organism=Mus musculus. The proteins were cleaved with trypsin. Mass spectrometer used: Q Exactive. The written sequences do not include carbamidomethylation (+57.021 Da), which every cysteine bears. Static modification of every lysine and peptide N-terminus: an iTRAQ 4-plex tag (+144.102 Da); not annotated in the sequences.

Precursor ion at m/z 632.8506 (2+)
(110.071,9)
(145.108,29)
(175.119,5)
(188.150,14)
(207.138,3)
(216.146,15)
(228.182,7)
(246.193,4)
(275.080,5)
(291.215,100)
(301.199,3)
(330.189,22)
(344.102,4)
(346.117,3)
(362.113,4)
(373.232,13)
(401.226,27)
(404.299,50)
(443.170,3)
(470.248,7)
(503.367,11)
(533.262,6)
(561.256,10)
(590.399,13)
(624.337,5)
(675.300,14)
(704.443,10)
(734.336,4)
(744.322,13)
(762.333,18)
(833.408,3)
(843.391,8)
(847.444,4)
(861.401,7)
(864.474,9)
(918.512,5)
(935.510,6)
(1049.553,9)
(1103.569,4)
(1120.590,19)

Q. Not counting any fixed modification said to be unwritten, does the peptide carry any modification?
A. None to report.

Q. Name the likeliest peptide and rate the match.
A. ANACNSVIK (99%)

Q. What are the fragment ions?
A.
m/z 291.215: y1
m/z 404.299: y2
m/z 145.108: whole tag
m/z 401.226: b3
m/z 330.189: b2
m/z 762.333: b6
m/z 216.146: b1
m/z 675.300: b5
m/z 188.150: a1
m/z 590.399: y4
m/z 373.232: a3
m/z 744.322: b6-H2O
m/z 503.367: y3
m/z 704.443: y5
m/z 561.256: b4
m/z 864.474: y6
m/z 1049.553: y8
m/z 843.391: b7-H2O
m/z 861.401: b7
m/z 533.262: a4
m/z 935.510: y7
m/z 624.337: precursor-NH3++
m/z 275.080: int. CN
m/z 362.113: int. CNS
m/z 734.336: a6
m/z 847.444: y6-NH3
m/z 344.102: int. CNS-H2O
m/z 346.117: int. NAC
m/z 833.408: a7

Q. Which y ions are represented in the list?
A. y1, y2, y3, y4, y5, y6, y7 and y8.

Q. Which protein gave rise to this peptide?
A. Sarcoplasmic/endoplasmic reticulum calcium ATPase 2 (Atp2a2, O55143), residues 468 to 476.